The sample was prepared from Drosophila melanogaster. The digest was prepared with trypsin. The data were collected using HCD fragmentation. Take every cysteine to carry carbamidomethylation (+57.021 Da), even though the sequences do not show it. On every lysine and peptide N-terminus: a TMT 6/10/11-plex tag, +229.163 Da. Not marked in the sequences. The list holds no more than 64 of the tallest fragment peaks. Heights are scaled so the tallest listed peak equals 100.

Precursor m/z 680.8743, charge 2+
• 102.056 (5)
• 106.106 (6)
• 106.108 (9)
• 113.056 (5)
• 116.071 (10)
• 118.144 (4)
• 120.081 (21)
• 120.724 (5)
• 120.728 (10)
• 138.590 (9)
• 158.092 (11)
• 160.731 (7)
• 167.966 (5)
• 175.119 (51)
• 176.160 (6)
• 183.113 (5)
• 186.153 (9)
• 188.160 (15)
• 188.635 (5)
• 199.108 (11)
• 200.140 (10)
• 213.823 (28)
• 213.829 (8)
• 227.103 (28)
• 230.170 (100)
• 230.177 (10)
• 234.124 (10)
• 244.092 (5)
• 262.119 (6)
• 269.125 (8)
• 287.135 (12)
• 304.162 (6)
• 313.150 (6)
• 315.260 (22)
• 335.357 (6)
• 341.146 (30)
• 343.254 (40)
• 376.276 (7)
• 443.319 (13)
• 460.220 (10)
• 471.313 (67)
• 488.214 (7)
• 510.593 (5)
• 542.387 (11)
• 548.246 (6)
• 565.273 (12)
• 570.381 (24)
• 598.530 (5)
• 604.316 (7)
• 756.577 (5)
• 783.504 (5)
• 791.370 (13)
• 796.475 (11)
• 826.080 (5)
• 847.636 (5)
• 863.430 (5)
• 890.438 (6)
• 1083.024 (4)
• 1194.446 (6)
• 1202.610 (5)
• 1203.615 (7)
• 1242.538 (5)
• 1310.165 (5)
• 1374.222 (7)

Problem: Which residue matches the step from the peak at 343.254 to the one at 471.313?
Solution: With a residue mass of 128.059, glutamine (Q) matches the gap of 128.059.

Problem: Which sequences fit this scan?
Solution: LQVPENFER - 0.99

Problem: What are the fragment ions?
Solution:
y1	175.119
y2	304.162
y4	565.273
y6	791.370
y7	890.438
b1	343.254
b2	471.313
b3	570.381
b5	796.475
y1-NH3	158.092
y2-NH3	287.135
y4-NH3	548.246
a1	315.260
a2	443.319
a3	542.387
int PE-CO	199.108
int PE	227.103
int NF-CO	234.124
int EN	244.092
int NF	262.119
int PEN	341.146
int PENF	488.214
E immonium	102.056
F immonium	120.081
cleaved tag	230.170

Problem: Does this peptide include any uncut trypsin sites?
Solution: No missed cleavages.

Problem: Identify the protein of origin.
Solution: Lariat debranching enzyme (ldbr, Q9VSD7), residues 369 to 377.

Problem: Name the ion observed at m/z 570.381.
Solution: m/z 570.381 is b3: the first 3 residues (LQV), charge 1+.